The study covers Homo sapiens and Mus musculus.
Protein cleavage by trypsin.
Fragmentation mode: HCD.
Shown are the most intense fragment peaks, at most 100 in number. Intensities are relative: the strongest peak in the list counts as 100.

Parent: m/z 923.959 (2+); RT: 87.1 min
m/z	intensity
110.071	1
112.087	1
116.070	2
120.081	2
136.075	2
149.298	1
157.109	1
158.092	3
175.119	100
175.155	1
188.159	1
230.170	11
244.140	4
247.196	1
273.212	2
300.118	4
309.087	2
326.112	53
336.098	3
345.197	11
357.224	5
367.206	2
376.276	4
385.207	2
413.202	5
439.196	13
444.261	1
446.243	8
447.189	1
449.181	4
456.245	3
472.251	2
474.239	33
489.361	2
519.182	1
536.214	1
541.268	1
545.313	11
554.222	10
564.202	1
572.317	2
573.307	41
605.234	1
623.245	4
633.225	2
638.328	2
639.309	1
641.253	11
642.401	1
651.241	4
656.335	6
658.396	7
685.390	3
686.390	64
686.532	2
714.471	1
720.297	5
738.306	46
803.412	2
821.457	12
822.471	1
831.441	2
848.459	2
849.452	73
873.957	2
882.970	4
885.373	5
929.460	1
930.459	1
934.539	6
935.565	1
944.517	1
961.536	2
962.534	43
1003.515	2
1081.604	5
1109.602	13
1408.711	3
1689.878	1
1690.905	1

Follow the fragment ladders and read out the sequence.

At charge 2+, a precursor m/z of 923.959 gives a neutral mass of 1845.903 Da.

y ions in order from the C-terminus, measured from water plus a proton (19.018):
y1 175.119: +156.101 = R
y2 326.112: +150.993 = C(+47.98)
y3 439.196: +113.084 = L/I
y4 554.222: +115.026 = D
y5 641.253: +87.031 = S
y6 738.306: +97.053 = P
y7 885.373: +147.067 = F
MH+ exceeds the last y ion by 961.54, corresponding to an unread stretch

From the N-terminus, the b series, with one proton (1.007) as its origin:
b1 345.197: +344.190 = D with the terminal +229.16
b2 474.239: +129.042 = E
b3 573.307: +99.068 = V
b4 686.390: +113.083 = L/I
b5 849.452: +163.062 = Y
b6 962.534: +113.082 = L/I
b7 1109.602: +147.068 = F
b? 1408.711: +299.109 = an unread stretch
The gap from the last b ion to the whole peptide (MH+, less water) is 420.19, which corresponds to an unread stretch

Calculated mass 1845.902 Da; matched peptide (tmt)-DEVLYLFPSDLC(triox)R. Note that the steps do not separate L from I.

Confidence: probable, 90%
Peak annotations:
- 112.087: Imm-R-NH3
- 120.081: Imm-F
- 136.075: Imm-Y
- 157.109: y_1-H2O
- 158.092: y_1-NH3
- 175.119: y_1
- 230.170: intact tag
- 300.118: int. PSD
- 309.087: y_2-NH3
- 326.112: y_2
- 345.197: b_1
- 413.202: int. PSDL
- 439.196: y_3
- 446.243: a_2
- 447.189: int. FPSD
- 474.239: b_2
- 536.214: y_4-H2O
- 545.313: a_3
- 554.222: y_4
- 573.307: b_3
- 623.245: y_5-H2O
- 641.253: y_5
- 658.396: a_4
- 686.390: b_4
- 720.297: y_6-H2O
- 738.306: y_6
- 821.457: a_5
- 831.441: b_5-H2O
- 849.452: b_5
- 885.373: y_7
- 934.539: a_6
- 944.517: b_6-H2O
- 962.534: b_6
- 1081.604: a_7
- 1109.602: b_7
- 1408.711: b_10